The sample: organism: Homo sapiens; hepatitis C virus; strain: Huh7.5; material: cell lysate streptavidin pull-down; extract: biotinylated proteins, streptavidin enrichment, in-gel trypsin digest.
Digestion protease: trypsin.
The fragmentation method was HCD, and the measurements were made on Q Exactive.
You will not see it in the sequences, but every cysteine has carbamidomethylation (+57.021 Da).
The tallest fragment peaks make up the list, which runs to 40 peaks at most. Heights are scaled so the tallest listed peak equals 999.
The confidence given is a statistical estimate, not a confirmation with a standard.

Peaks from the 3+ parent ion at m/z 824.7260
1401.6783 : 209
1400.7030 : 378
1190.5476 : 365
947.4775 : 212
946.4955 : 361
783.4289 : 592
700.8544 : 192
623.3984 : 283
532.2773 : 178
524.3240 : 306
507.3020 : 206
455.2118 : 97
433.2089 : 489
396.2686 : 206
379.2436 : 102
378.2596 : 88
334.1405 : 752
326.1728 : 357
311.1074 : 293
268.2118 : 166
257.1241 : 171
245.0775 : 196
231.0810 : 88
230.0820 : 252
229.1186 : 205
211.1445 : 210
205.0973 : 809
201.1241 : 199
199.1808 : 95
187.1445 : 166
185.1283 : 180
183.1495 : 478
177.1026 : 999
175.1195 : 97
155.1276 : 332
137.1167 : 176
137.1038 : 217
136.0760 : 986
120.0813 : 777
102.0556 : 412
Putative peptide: GFEVVYM(ox)TEPIDEYCVQQLK(+8)
Match confidence: 99%
Formula: C104[13C]6H166N22[15N]2O36S2; Calculated monoisotopic mass: 2471.1480 Da; Mass error: +3.3 ppm; Backbone bonds with an ion: 12 of 19; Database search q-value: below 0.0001; Order not shown by the fragments: G1-F2, Y6-E9, P10-E13
Fragment assignments:
1401.6783 : 209 (?)
1400.7030 : 378 (y11)
1190.5476 : 365 (?)
947.4775 : 212 (?)
946.4955 : 361 (y7)
783.4289 : 592 (y6)
700.8544 : 192 (y11^2)
623.3984 : 283 (y5)
532.2773 : 178 (b5)
524.3240 : 306 (y4)
507.3020 : 206 (y4-NH3)
455.2118 : 97 (int. EPID)
433.2089 : 489 (b4)
396.2686 : 206 (y3)
379.2436 : 102 (y3-NH3)
378.2596 : 88 (y3-H2O)
334.1405 : 752 (b3)
326.1728 : 357 (int. PID)
311.1074 : 293 (int. YM(ox))
268.2118 : 166 (y2)
257.1241 : 171 (int. QQ)
245.0775 : 196 (int. DE)
231.0810 : 88 (?)
230.0820 : 252 (?)
229.1186 : 205 (int. EV)
211.1445 : 210 (int. PI)
205.0973 : 809 (b2)
201.1241 : 199 (int. EV-CO)
199.1808 : 95 (?)
187.1445 : 166 (?)
185.1283 : 180 (?)
183.1495 : 478 (int. PI-CO)
177.1026 : 999 (a2)
175.1195 : 97 (?)
155.1276 : 332 (y1)
137.1167 : 176 (y1-H2O)
137.1038 : 217 (?)
136.0760 : 986 (imm Y)
120.0813 : 777 (imm F)
102.0556 : 412 (imm E)